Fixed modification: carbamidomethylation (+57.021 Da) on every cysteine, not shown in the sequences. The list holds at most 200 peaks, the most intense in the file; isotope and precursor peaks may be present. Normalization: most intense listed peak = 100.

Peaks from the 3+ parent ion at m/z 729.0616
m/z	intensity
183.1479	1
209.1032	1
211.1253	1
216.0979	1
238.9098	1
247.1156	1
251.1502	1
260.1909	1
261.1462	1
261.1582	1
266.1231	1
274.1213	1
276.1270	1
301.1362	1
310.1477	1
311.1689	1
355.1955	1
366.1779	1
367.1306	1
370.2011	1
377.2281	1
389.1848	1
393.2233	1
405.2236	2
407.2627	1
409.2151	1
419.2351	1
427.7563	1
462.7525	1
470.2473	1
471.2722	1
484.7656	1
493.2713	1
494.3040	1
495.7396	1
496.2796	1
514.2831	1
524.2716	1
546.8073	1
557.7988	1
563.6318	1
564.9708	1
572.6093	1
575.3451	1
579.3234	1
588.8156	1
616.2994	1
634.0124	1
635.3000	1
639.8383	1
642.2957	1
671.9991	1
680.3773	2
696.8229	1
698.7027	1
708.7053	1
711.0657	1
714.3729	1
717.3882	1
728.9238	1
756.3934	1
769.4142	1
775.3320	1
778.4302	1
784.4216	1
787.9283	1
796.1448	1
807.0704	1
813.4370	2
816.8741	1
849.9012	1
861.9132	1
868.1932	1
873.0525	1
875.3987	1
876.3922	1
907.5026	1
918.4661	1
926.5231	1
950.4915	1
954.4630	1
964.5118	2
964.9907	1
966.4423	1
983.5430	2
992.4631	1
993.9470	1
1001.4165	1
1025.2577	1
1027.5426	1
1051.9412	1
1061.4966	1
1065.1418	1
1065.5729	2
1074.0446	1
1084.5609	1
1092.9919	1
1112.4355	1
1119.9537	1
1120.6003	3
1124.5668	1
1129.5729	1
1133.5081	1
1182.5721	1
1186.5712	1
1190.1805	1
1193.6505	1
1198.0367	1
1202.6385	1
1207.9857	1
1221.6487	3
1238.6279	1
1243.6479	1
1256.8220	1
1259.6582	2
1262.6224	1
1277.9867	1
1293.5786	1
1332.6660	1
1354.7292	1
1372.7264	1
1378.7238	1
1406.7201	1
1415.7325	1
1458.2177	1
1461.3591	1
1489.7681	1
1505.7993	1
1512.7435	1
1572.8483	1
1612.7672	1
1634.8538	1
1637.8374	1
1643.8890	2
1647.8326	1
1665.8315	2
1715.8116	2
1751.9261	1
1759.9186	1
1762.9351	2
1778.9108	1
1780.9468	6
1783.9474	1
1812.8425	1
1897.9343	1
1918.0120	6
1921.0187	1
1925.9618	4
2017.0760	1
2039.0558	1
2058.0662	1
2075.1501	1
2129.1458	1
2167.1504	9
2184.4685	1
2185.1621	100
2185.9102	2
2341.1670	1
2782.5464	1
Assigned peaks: 407.2627 y3, 680.3773 y5, 907.5026 y7, 1065.5729 y9, 1202.6385 y10, 1259.6582 y11, 1372.7264 y12, 1572.8483 y14, 1643.8890 y15, 1780.9468 y16, 1918.0120 y17, 405.2236 b4, 714.3729 b7, 813.4370 b8, 926.5231 b9, 983.5430 b10, 1120.6003 b11, 1221.6487 b12, 639.8383 b13²⁺, 1406.7201 b14, 1505.7993 b15, 1665.8315 b16, 1778.9108 b17, 1925.9618 b18, 2039.0558 b19, 1354.7292 y12-H2O, 1762.9351 y16-H2O, 950.4915 y17-H2O²⁺, 524.2716 b5-H2O, 1647.8326 b16-H2O, 377.2281 a4, 1193.6505 a12, 1378.7238 a14, 1637.8374 a16, 2185.1621 prec
Candidate: GPLHHATVLGHTGQVCLFLK - secure
Molecular formula: C99H157N29O25S
Theoretical neutral mass: 2184.1626 Da
Matched intensity: 72%
Protein: Arf-GAP with coiled-coil, ANK repeat and PH domain-containing protein 2 (Acap2, Q6ZQK5)
Residues: 668-687
Organism: Mus musculus
Order not shown by the fragments: G1-L3

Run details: The sample was sourced from Mus musculus. Digestion enzyme: trypsin. The instrument used was timsTOF Pro. Note that fragments of known charge are reported as if singly charged.